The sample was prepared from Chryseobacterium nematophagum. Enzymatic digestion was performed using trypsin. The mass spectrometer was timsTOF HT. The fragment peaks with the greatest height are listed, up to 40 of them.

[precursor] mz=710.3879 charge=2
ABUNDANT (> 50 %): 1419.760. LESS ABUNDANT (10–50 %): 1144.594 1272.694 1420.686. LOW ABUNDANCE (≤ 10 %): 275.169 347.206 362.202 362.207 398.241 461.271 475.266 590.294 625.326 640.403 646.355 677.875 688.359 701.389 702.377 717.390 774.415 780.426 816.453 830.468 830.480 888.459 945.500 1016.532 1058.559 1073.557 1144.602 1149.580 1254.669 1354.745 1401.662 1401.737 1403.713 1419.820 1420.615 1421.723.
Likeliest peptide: FKAGADLANAVSGAK
Conf.: secure
PTMs: none
Elemental formula: C62H102N18O20
Calculated mass: 1418.7518 Da
Error: +6.7 ppm
Backbone bonds with an ion: 12 of 14
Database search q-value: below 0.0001
Identified fragments: parent at 1419.76, y13 at 1144.59, y14 at 1272.69, y12 at 1073.56, y8 at 717.39, y3 at 275.17, y10 at 945.50, y7 at 646.36, b6 at 590.29, y11 at 1016.53, y5 at 461.27, b3 at 347.21, y9 at 830.47, y4 at 362.20, b5 at 475.27, b8 at 774.42, b9 at 888.46, b11 at 1058.56, y14-H2O at 1254.67, parent-H2O++ at 701.39